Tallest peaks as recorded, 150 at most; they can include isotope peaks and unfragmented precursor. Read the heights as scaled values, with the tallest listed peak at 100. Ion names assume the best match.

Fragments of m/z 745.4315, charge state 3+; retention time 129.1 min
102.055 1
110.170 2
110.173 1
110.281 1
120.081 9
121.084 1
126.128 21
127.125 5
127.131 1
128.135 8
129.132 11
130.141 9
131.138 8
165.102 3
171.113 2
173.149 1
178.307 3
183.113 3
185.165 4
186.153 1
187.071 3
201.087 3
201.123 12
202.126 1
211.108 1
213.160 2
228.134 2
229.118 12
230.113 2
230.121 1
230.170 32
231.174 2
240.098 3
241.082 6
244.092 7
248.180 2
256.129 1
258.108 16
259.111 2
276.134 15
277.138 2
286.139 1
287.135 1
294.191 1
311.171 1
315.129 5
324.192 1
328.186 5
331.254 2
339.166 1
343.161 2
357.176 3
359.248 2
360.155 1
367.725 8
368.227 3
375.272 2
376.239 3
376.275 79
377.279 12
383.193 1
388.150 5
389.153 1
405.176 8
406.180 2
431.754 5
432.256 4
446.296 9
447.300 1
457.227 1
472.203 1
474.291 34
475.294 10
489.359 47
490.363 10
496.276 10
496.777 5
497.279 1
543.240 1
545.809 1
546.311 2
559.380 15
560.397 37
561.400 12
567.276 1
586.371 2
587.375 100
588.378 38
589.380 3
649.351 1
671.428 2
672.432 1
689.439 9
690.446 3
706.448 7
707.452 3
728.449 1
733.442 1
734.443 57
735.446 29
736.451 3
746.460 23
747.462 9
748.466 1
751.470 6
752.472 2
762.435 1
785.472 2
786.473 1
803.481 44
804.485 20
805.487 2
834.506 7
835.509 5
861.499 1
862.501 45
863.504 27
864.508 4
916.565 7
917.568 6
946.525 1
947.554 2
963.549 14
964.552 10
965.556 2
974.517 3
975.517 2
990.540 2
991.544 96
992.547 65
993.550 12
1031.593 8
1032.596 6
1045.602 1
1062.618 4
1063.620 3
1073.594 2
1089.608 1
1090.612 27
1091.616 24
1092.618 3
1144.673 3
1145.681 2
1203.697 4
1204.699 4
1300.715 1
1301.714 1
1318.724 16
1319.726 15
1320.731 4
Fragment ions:
- y1, 376.275
- y2, 489.359
- y3, 560.397
- y4, 689.439
- y6, 803.481
- y7, 916.565
- y8, 1031.593
- y9, 1144.673
- b2, 474.291
- b3, 587.375
- b4, 734.443
- b5, 862.501
- b6, 991.544
- b7, 1090.612
- b8, 1203.697
- b9, 1318.724
- y1-17, 359.248
- y4-18, 671.428
- y5-18, 728.449
- y6-18, 785.472
- b6-17, 974.517
- b7-17, 1073.594
- b9-18, 1300.715
- a2, 446.296
- a3, 559.380
- a4, 706.448
- a5, 834.506
- a6, 963.549
- a7, 1062.618
- int(LG), 171.113
- int(VI-28), 185.165
- int(GE), 187.071
- int(EA), 201.087
- int(EV-28), 201.123
- int(EV-18), 211.108
- int(VI), 213.160
- int(LGG), 228.134
- int(EV), 229.118
- int(QE-28), 230.113
- int(QE-18), 240.098
- int(GGE), 244.092
- int(QE), 258.108
- int(FQ), 276.134
- int(DLG), 286.139
- int(GGEA), 315.129
- int(VID), 328.186
- int(QEV-18), 339.166
- int(DLGG), 343.161
- int(QEV), 357.176
- int(FQE), 405.176
- int(EVID), 457.227
- E immonium, 102.055
- F immonium, 120.081
- cleaved tag, 230.170
- tag reporter, 126.128
- tag reporter, 127.125
- tag reporter, 127.131
- tag reporter, 128.135
- tag reporter, 129.132
- tag reporter, 130.141
- tag reporter, 131.138
- F immonium isotope, 121.084
- int(EV-28) isotope, 202.126
- int(EV) isotope, 230.121
- cleaved tag isotope, 231.174
- int(QE) isotope, 259.111
- int(FQ) isotope, 277.138
- y1 isotope, 377.279
- int(FQE) isotope, 406.180
- a2 isotope, 447.300
- b2 isotope, 475.294
- y2 isotope, 490.363
- y3 isotope, 561.400
- b3 isotope, 588.378
- b3 2nd isotope, 589.380
- y4-18 isotope, 672.432
- y4 isotope, 690.446
- a4 isotope, 707.452
- b4 isotope, 735.446
- b4 2nd isotope, 736.451
- y6-18 isotope, 786.473
- y6 isotope, 804.485
- y6 2nd isotope, 805.487
- a5 isotope, 835.509
- b5 isotope, 863.504
- b5 2nd isotope, 864.508
- y7 isotope, 917.568
- a6 isotope, 964.552
- a6 2nd isotope, 965.556
- b6-17 isotope, 975.517
- b6 isotope, 992.547
- b6 2nd isotope, 993.550
- y8 isotope, 1032.596
- a7 isotope, 1063.620
- b7 isotope, 1091.616
- b7 2nd isotope, 1092.618
- y9 isotope, 1145.681
- b8 isotope, 1204.699
- b9-18 isotope, 1301.714
- b9 isotope, 1319.726
- b9 2nd isotope, 1320.731
Best match: (tmt)-PFIFQEVIDLGGEAIK(tmt) [99%]
Mods: a TMT 6/10/11-plex tag on the N-terminus and a TMT 6/10/11-plex tag on K16
Calculated monoisotopic mass: 2233.2764 Da
Mass error: -1.7 ppm
Explained intensity: 90%
Order taken from the database: P1-F2

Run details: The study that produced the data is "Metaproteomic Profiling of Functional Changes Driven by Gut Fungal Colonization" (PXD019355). The biological source of the sample is Mus musculus. Sample details: material: jejunal tissue. The digesting enzyme was trypsin. Measured on Orbitrap Fusion Lumos (HCD).